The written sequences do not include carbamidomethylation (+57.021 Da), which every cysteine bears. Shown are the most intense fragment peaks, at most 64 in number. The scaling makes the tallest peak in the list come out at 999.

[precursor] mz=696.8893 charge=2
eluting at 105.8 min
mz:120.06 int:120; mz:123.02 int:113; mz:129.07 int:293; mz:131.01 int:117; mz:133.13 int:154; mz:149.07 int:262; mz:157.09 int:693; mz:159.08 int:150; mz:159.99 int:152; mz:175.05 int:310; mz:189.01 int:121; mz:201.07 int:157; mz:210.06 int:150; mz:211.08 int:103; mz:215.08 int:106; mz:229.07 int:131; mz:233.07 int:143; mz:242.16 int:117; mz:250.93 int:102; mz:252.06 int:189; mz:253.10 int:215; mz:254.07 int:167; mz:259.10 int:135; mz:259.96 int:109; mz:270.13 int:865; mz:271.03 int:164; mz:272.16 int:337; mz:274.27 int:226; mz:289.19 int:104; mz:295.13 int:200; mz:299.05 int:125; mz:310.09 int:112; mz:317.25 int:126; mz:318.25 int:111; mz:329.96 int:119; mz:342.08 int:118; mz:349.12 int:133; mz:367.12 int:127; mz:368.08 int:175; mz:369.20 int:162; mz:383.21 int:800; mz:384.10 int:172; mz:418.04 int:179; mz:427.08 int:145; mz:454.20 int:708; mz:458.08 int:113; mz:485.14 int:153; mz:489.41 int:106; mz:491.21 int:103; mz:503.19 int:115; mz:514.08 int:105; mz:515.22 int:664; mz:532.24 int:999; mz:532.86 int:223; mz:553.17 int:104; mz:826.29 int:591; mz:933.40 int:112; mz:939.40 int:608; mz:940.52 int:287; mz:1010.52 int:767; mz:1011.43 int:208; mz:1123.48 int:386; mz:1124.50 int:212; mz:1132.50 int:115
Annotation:
y1 175.05
y3 383.21
y4 454.20
y8 939.40
y10 1123.48
b2 270.13
b9 1010.52
y1-H2O 157.09
y2-NH3 295.13
b2-H2O 252.06
b2-NH3 253.10
a1 129.07
a2 242.16
y3 iso1 384.10
y8 iso1 940.52
b9 iso1 1011.43
y10 iso1 1124.50
Rank 1: RLALEDLQAAHR 0.90
Formula: C59H101N21O18 | Calculated mass: 1391.7633 Da | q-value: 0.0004 | Neutral mass: 1391.764 Da | Stretches of unproven order: R1-L2, A3-L4, E5-Q8, A10-H11

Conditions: Enzyme: trypsin. The spectra were recorded with HCD fragmentation. Fragments were measured at unit resolution, so match them within 0.5 m/z.